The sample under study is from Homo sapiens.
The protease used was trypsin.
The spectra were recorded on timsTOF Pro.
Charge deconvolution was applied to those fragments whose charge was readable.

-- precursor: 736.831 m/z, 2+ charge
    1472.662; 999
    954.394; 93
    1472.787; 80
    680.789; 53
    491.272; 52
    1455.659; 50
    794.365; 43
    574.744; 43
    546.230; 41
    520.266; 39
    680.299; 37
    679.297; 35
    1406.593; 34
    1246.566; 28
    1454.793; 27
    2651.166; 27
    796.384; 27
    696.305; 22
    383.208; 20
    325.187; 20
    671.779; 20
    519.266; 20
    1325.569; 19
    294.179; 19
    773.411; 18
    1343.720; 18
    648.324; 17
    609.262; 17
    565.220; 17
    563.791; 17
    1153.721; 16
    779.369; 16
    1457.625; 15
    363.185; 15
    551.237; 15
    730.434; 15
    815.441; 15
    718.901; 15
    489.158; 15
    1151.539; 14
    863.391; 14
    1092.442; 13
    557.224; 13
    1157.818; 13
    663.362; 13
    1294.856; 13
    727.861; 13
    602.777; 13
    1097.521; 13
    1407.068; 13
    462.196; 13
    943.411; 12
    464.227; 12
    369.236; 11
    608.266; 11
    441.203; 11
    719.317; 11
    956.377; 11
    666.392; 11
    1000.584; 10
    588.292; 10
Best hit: (+26.02)-IGQGHC(+57.02)VSGMGMGR, probability 0.30 / something else, probability 0.70
Precursor neutral mass: 1471.647 Da
Explained peaks:
325.187  b3
491.272  a5
519.266  b5
546.230  y10++
551.237  y5
574.744  y11++
608.266  y6
679.297  b6
794.365  y8
954.394  y9
1472.662  p